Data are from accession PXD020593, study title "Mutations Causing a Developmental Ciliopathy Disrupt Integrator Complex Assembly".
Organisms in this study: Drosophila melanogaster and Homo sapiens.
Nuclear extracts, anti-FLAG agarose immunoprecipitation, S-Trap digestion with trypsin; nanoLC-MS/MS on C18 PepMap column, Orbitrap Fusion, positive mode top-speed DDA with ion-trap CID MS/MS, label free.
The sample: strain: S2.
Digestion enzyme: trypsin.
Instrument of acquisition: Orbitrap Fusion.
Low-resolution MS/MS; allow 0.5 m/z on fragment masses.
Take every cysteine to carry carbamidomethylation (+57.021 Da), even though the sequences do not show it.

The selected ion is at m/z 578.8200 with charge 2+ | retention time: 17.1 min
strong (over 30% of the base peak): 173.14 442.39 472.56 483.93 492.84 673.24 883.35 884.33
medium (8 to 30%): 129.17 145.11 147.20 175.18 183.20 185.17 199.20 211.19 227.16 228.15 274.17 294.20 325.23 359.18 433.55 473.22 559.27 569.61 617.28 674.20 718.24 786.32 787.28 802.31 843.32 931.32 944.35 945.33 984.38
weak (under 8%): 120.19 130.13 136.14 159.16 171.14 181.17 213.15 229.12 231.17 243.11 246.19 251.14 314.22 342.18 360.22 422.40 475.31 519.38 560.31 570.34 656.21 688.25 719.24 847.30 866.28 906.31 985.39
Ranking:
- TATPLNSLPSR | 0.99
Share of listed intensity explained: 61%; Backbone bonds with an ion: 7 of 10; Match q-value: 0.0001; From protein: Coilin (coil, A1Z7A8); Protein positions: 536-546; Neutral mass: 1155.625 Da
Fragment annotation: 145.11 [a2+] | 173.14 [b2+] | 175.18 [y1+] | 246.19 [a3+] | 274.17 [b3+] | 342.18 [y3-NH3+] | 359.18 [y3+] | 360.22 [y3+ isotope] | 442.39 [y8++] | 483.93 [y9-H2O++ or b5+] | 492.84 [y9++] | 559.27 [y5+] | 560.31 [y5+ isotope] | 569.61 [prec-H2O++] | 656.21 [y6-NH3+] | 673.24 [y6+] | 674.20 [y6+ isotope] | 786.32 [y7+] | 787.28 [y7+ isotope] | 866.28 [y8-NH3+] | 883.35 [y8+] | 884.33 [y8+ isotope] | 984.38 [y9+] | 985.39 [y9+ isotope]